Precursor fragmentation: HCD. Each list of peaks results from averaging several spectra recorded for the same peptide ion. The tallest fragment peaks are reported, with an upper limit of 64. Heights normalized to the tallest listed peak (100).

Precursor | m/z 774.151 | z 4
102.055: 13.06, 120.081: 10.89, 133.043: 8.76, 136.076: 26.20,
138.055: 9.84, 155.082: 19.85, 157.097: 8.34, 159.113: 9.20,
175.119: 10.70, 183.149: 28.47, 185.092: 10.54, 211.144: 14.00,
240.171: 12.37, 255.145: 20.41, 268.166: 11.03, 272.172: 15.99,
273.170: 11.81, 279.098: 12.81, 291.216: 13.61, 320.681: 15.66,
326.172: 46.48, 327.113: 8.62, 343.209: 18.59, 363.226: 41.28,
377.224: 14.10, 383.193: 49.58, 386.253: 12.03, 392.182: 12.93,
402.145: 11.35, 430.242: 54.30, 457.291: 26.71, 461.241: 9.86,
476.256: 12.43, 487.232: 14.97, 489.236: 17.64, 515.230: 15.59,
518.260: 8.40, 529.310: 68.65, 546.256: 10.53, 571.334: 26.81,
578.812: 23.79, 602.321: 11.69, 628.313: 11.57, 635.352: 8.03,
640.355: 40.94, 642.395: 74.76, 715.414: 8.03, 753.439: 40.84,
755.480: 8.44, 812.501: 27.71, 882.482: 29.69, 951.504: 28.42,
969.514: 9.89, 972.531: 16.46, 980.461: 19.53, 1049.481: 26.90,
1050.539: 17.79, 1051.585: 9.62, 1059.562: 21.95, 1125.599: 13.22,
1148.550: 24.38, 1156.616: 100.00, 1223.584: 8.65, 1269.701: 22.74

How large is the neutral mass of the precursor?
Subtract 1.00728 from the m/z and multiply the result by 4: 3092.575 Da.

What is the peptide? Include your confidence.
[iTRAQ4plex]-QLANS[Phospho]LESVGPIDYILPSC[Carbamidomethyl]GIIVSAPR
How sure: 99%

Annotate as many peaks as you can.
E immonium 102.055
C(cam) immonium 133.043
Y immonium 136.076
int(GP) 155.082
int(VG) 157.097
y1 175.119
int(PI-CO) 183.149
int(PS) 185.092
int(PI) 211.144
y2-NH3 255.145
int(GPI) 268.166
y2 272.172
b1 273.170
int(DY) 279.098
int(PID) 326.172
y3 343.209
int(GPID) 383.193
b2 386.253
int(IDY) 392.182
int(PSC[Carbamidomethyl]G) 402.145
y4 430.242
b3 457.291
int(PIDY) 489.236
int(PSC[Carbamidomethyl]GI) 515.230
y5 529.310
b4 571.334
y11 2+ 578.812
int(PIDYI) 602.321
int(PSC[Carbamidomethyl]GII) 628.313
y12 2+ 635.352
b5-H3PO4 640.355
y6 642.395
int(PIDYIL) 715.414
b6-H3PO4 753.439
y7 755.480
y8 812.501
b7-H3PO4 882.482
b8-H3PO4 969.514
y9 972.531
b7 980.461
b8-H2O 1049.481
y10 1059.562
b10-H3PO4 1125.599
b9-H2O 1148.550
y11 1156.616
b10 1223.584
y12 1269.701